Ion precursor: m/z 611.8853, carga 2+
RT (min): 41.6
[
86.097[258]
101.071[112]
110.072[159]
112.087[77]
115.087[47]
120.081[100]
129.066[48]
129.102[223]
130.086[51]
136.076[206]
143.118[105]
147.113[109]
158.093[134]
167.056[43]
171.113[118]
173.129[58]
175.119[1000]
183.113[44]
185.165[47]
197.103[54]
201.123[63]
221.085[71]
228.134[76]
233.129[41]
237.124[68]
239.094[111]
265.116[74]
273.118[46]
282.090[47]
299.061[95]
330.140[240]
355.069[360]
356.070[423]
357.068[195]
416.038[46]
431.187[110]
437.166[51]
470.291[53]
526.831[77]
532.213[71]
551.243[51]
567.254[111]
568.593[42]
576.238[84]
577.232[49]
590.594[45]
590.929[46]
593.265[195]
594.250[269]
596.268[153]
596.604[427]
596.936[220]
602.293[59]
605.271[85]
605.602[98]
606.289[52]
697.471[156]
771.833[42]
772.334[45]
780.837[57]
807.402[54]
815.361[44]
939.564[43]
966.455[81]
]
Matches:
#1 AVLNQPLKAIR 90%
Chemical formula: C55H99N17O14
Precursor error: +0.3 ppm
Bond coverage: 4 of 10
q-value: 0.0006
Protein: SEC24 homolog D, COPII coat complex component (Sec24d, Q6NXL1)
Observed mass: 1221.756 Da
Assignments: 86.097 L/I immonium; 101.071 Q immonium; 112.087 R-NH3 immonium; 143.118 a2+; 158.093 y1-NH3+; 171.113 b2+; 175.119 y1+; 470.291 y8++; 526.831 y9++; 697.471 y6+; 939.564 y8+

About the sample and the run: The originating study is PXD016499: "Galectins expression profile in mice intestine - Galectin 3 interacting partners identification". The specimen is from Mus musculus. The sample: strain: C57BL/6; material: jejunum enterocytes. Enzymatic digestion was performed using trypsin. The fragments were produced by HCD.